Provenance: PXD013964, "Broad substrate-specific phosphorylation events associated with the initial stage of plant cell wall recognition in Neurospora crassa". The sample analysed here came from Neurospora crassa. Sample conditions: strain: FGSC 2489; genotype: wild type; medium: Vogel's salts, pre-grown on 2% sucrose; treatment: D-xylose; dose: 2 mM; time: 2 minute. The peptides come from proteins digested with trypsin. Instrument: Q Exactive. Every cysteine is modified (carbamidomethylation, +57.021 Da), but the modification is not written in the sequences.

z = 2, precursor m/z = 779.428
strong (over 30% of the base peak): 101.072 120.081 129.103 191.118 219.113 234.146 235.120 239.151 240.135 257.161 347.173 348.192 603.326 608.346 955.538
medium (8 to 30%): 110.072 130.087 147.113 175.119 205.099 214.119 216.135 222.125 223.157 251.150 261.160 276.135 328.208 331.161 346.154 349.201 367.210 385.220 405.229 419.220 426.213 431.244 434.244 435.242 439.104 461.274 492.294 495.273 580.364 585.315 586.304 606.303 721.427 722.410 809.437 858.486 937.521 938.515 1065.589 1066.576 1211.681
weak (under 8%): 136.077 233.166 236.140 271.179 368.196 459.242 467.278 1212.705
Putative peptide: AFQKQPHIFLNSK (confident)
Chemical formula: C73H112N20O18; Share of listed intensity explained: 75%; Measured neutral mass: 1556.841 Da; Residues whose order the peaks leave open: A1-F2, K4-Q5
Peaks accounted for:
| m/z | ion |
|---|---|
| 101.07 | Imm-Q |
| 110.07 | Imm-H |
| 120.08 | Imm-F |
| 129.10 | y1-H2O |
| 130.09 | y1-NH3 |
| 147.11 | y1 |
| 191.12 | a2 |
| 216.14 | y2-H2O |
| 219.11 | b2 |
| 223.16 | int HI-CO |
| 233.17 | int IF-CO |
| 234.15 | y2 |
| 235.12 | int PH |
| 251.15 | int HI |
| 257.16 | int QK |
| 261.16 | int IF |
| 276.14 | int FQ |
| 331.16 | y3-NH3 |
| 347.17 | b3 |
| 348.19 | y3 |
| 385.22 | int QKQ |
| 419.22 | b7++ |
| 461.27 | y4 |
| 495.27 | int PHIF |
| 585.32 | b5-H2O |
| 586.30 | b5-NH3 |
| 603.33 | b5 |
| 608.35 | y5 |
| 721.43 | y6 |
| 858.49 | y7 |
| 937.52 | y8-H2O |
| 938.52 | y8-NH3 |
| 955.54 | y8 |
| 1065.59 | y9-H2O |
| 1066.58 | y9-NH3 |
| 1211.68 | y10 |